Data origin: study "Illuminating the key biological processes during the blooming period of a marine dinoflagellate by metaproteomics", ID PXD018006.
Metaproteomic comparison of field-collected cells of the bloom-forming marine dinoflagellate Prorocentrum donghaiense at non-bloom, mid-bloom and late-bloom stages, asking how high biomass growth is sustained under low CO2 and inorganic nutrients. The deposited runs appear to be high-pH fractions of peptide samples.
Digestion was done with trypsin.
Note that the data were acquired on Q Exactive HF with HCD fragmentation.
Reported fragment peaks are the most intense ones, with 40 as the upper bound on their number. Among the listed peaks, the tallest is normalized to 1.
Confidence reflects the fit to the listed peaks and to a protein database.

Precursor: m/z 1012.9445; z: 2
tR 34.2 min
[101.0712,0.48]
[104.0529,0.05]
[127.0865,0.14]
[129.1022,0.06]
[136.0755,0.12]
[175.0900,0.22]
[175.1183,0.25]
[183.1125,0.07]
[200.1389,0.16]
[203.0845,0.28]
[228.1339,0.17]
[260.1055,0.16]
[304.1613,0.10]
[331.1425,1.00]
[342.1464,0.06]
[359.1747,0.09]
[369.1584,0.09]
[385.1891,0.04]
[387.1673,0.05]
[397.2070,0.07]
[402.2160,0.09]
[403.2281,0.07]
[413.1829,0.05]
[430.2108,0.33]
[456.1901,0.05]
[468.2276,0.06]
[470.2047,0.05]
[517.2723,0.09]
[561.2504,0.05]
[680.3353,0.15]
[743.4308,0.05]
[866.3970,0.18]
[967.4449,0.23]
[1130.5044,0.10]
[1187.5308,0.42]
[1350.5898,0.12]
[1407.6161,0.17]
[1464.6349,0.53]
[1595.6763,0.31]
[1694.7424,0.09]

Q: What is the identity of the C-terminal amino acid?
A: Arginine, i.e. R.

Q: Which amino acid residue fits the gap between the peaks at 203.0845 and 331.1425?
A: With a residue mass of 128.0586, glutamine (Q) matches the gap of 128.0580.

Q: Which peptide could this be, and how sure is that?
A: AMQVMGGYGYTGEYNVER (confidence 0.99)

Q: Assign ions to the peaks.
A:
Imm-Q 101.0712
Imm-M 104.0529
Imm-Y 136.0755
a2 175.0900
y1 175.1183
internal QV-CO 200.1389
b2 203.0845
internal QV 228.1339
internal MQ 260.1055
y2 304.1613
b3 331.1425
internal MQV 359.1747
a4 402.2160
y3 403.2281
b4-NH3 413.1829
b4 430.2108
y4 517.2723
b5 561.2504
y5 680.3353
y7 866.3970
y8 967.4449
y9 1130.5044
y10 1187.5308
y11 1350.5898
y12 1407.6161
y13 1464.6349
y14 1595.6763
y15 1694.7424